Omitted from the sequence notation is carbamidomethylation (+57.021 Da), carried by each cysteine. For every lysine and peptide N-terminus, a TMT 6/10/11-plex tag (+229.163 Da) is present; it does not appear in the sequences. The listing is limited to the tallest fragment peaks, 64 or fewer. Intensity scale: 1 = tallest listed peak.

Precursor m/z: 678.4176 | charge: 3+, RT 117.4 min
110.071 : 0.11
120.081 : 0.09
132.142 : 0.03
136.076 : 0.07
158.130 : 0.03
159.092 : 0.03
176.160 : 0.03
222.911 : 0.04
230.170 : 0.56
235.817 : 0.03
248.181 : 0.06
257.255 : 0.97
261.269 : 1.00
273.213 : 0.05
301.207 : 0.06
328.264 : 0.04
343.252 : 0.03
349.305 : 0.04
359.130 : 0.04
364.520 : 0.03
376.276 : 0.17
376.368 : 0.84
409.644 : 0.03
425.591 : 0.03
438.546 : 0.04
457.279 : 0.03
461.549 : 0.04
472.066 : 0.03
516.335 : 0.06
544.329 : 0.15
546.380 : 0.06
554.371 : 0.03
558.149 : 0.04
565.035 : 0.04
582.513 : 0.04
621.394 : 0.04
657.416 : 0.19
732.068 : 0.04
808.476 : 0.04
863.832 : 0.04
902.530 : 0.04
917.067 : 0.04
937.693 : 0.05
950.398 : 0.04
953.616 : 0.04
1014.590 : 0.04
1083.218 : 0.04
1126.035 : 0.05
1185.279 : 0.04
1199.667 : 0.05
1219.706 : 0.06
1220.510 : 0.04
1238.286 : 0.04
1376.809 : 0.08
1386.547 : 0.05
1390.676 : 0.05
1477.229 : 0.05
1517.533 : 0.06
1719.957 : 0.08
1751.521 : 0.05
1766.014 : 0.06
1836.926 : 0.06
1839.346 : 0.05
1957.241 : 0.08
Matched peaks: 376.276 (y1+); 546.380 (y3+); 808.476 (y5+); 301.207 (b1+); 544.329 (b4+); 657.416 (b5+); 273.213 (a1+); 516.335 (a4+); 120.081 (imm(F)); 230.170 (cleaved tag)
Leading candidate: AGSVLPNKDFVAK
Probability: 90%
Modified residues: only the fixed ones | Molecular formula: C85[13C]12H160N19[15N]3O24 | Calculated monoisotopic mass: 2032.2289 Da | Error: +1.0 ppm | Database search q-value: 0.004 | Measured neutral mass: 2032.231 Da

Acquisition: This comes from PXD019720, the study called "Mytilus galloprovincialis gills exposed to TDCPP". The sample was taken from Mytilus galloprovincialis. Recorded for this sample: run type: fraction series; material: gills; mixed conditions: control, solvent control (acetone) and TDCPP 10 µg/L at 7 and 28 days; extract: high pH reversed-phase peptide fraction; fraction: fraction 7. Enzymatic digestion was performed using trypsin. Acquisition instrument: LTQ Orbitrap Elite.